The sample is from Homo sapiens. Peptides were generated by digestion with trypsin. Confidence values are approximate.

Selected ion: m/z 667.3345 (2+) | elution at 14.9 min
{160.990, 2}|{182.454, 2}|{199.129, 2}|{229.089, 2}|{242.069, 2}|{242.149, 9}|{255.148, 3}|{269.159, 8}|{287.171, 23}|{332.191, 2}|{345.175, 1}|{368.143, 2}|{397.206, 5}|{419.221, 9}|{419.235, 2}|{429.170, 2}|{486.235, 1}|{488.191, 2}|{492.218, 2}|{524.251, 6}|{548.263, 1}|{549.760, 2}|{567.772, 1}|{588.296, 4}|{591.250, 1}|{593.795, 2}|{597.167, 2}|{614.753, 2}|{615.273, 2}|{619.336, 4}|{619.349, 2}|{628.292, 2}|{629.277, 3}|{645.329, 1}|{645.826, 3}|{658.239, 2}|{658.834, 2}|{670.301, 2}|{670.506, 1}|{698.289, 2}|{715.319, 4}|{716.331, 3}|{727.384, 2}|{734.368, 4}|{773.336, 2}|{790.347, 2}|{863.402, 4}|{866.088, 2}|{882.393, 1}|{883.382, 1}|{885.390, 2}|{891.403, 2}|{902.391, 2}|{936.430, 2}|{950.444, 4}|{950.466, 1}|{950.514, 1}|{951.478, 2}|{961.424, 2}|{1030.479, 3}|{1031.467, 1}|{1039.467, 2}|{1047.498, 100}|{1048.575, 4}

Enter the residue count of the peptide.
Residue count: 12.

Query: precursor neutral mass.
A neutral mass of 1332.654 Da follows from (m/z − 1.00728) × 2.

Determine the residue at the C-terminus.
It is lysine (K).

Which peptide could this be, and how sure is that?
(cam)-TKPSEDSLSGQK
P(correct): 85%

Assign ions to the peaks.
[(269.159, "b2-18"), (287.171, "b2"), (332.191, "y3"), (345.175, "internal-SLSG"), (419.221, "y4"), (524.251, "y10^2"), (588.296, "y11^2"), (619.336, "y6"), (629.277, "internal-PSEDSL"), (698.289, "b6-17"), (715.319, "b6"), (734.368, "y7"), (863.402, "y8"), (950.444, "y9"), (1030.479, "y10-17"), (1047.498, "y10")]

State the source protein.
RNA-binding protein FXR2 (FXR2, P51116), residues 631 to 642.

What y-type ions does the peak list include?
y3, y4, y6, y7, y8, y9, y10 and y11.